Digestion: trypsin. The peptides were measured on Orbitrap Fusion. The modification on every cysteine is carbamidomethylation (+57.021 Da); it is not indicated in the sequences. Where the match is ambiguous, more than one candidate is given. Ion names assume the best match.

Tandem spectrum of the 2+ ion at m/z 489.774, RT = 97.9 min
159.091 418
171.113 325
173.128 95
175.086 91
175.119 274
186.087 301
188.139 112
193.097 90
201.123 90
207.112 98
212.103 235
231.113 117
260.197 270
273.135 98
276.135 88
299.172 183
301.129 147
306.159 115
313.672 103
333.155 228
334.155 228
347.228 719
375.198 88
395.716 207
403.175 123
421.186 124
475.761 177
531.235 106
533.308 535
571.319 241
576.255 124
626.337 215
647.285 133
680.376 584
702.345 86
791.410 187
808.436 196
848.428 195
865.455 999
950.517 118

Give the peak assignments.
imm W	159.091
b2	171.113
int. SL-CO	173.128
int. GQ	186.087
int. SL	201.123
y2	260.197
int. QF	276.135
b3	299.172
int. FW-CO	306.159
int. GQF	333.155
int. FW	334.155
y3	347.228
y6-H2O++	395.716
int. FWS-H2O	403.175
int. FWS	421.186
y4	533.308
y5	680.376
y6-NH3	791.410
y6	808.436
y7-NH3	848.428
y7	865.455

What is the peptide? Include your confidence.
  LGQFWSLK [99%]

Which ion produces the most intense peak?
m/z: 865.455 | Ion: y7 | Description: the last 7 residues (GQFWSLK), charge 1+

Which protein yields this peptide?
GTP 3',8-cyclase (moaA, A0A850LKD1, Ruegeria pomeroyi), residues 205 to 212.

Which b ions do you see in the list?
b2 and b3.

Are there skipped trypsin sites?
None.